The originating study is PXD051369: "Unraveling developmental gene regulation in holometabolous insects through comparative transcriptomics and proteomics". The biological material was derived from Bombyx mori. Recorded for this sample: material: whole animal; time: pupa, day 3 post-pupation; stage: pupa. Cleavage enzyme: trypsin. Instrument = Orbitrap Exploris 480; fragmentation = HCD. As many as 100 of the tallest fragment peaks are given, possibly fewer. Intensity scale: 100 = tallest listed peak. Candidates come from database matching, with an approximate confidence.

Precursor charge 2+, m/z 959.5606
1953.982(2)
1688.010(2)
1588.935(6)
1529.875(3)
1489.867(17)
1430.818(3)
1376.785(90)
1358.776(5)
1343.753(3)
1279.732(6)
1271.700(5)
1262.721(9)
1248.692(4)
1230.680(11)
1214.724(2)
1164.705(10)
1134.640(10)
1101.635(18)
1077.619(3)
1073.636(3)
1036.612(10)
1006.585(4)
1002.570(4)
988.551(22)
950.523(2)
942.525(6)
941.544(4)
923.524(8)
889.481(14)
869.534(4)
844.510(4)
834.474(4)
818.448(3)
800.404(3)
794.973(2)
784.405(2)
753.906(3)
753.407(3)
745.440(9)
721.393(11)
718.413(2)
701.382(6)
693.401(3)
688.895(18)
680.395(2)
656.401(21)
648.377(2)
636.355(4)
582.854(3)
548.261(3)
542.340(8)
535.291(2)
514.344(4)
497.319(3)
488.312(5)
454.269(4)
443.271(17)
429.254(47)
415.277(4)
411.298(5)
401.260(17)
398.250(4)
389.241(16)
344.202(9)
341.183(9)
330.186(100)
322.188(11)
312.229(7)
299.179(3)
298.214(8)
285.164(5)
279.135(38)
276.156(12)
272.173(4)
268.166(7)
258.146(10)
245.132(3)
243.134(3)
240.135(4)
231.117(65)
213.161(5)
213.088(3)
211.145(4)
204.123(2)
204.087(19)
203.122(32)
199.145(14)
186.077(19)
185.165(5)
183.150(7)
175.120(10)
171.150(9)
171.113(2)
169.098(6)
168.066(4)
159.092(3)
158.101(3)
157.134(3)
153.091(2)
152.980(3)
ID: MVVVLPDKID(-h2o)GLPAVLEK (prob. 85%)
Modifications: dehydration on D10; Chemical formula: C89H152N20O24S; Precursor mass error: +3.0 ppm; Observed mass: 1917.107 Da; Order not fixed by the main ion series: M1-V2, D10-L12, E17-K18
Ions assigned: 330.19 b3, 1376.79 y13, 231.12 b2, 429.25 b4, 203.12 a2, 656.40 y6, 688.90 y13(2+), 401.26 a4, 1489.87 y14, 389.24 y3, 199.15 VV internal, 276.16 y2, 1036.61 y10, 1164.71 y11, 258.15 y2-H2O, 341.18 PDK internal, 171.15 VV-CO internal, 745.44 y14(2+), 1262.72 b12, 923.52 y9, 298.21 VVV internal, 542.34 b5, 183.15 LP-CO internal, 268.17 GLP internal, 312.23 VVL internal, 1588.94 y15, 169.10 PA internal, 1279.73 y12, 488.31 y4, 1358.78 y13-H2O, 185.17 VL-CO internal, 213.16 VL internal, 411.30 VVVL internal, 514.34 a5, 211.15 LP internal, 454.27 LPDK internal, 844.51 y16(2+), 213.09 PD internal, 582.85 y11(2+), 1430.82 b14, 243.13 LE internal, 1529.88 b15, 171.11 GL internal, 204.12 a2 isotope, 680.40 b13(2+), 1688.01 y16, 794.97 y15(2+)